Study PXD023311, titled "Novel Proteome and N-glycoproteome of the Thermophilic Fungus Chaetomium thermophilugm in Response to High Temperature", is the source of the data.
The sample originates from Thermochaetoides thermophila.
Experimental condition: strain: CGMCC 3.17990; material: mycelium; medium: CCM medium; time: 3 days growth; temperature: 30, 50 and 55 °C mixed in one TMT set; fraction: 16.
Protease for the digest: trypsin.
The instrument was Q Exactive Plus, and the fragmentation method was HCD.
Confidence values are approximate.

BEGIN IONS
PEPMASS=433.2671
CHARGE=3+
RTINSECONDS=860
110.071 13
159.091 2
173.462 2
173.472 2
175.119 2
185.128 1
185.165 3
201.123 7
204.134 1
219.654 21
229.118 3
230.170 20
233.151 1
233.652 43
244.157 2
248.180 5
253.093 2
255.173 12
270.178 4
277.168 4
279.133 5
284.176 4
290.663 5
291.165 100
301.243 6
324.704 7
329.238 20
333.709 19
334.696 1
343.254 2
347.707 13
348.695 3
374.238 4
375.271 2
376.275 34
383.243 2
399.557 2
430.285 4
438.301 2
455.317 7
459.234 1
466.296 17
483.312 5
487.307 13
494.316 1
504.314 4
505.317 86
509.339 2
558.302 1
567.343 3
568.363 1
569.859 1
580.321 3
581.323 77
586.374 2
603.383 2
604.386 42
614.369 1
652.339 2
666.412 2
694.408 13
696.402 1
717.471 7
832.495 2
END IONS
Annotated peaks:
  291.165 b(3)²⁺
  505.317 y(2)
  581.323 b(3)
  233.652 b(2)²⁺
  604.386 y(3)
  376.275 y(1)
  329.238 b(1)
  230.170 tag ion
  466.296 b(2)
  110.071 imm(H)
  347.707 b(4)²⁺
  487.307 y(2)-H2O
  694.408 b(4)
  201.123 int. DL-CO
  717.471 y(4)
  301.243 a(1)
  229.118 int. DL
  438.301 a(2)
  666.412 a(4)
  832.495 y(5)
  253.093 int. HD
  244.157 y(2)-H2O²⁺
  586.374 y(3)-H2O
Ranked matches:
1. [+229.1629]-VHDLVEK[+229.1629] - 99%
Modified residues: a TMT 6/10/11-plex tag on the N-terminus and a TMT 6/10/11-plex tag on K7 | Theoretical neutral mass: 1296.7807 Da | Explained intensity: 77% | Backbone bonds with an ion: 6 of 6 | Protein: leucine--tRNA ligase (CTHT_0067600, G0SGU5) | Protein positions: 731-737